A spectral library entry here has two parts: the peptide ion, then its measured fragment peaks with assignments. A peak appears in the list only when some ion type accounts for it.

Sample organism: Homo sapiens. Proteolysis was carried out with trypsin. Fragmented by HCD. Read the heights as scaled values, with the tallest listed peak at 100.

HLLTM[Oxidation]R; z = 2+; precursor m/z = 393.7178
(110.072;81) immonium H;
(158.093;4) y1-NH3;
(175.119;10) y1;
(223.155;65) a2;
(251.150;58) b2;
(258.156;2) y2-CH4SO;
(346.223;10) b3-H2O;
(359.203;11) y3-CH4SO;
(361.719;80) prec-CH4SO++;
(364.236;3) b3;
(384.713;2) prec-H2O++;
(423.203;6) y3;
(465.280;2) b4;
(472.287;100) y4-CH4SO;
(518.274;2) y4-H2O;
(536.286;41) y4;
(585.372;82) y5-CH4SO;
(649.370;27) y5
Confidence in the match: confident

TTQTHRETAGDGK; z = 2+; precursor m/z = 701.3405
(101.072;27) immonium Q;
(110.072;3) immonium H;
(129.103;45) y1-H2O;
(130.087;29) y1-NH3;
(147.113;20) y1;
(175.108;18) a2;
(185.092;15) b2-H2O;
(186.123;17) y2-H2O;
(187.107;4) y2-NH3;
(203.103;15) b2;
(204.135;100) y2;
(313.150;14) b3-H2O;
(319.162;11) y3;
(376.180;16) y4;
(447.221;13) y5;
(548.266;4) y6;
(677.307;5) y7;
(725.369;5) b6;
(833.416;5) y8;
(854.408;4) b7;
(955.444;4) b8;
(970.471;16) y9;
(1026.501;7) b9;
(1071.504;15) y10;
(1083.518;3) b10;
(1084.522;4) b10 isotope;
(1198.550;45) b11;
(1255.543;5) b12
Confidence in the match: confident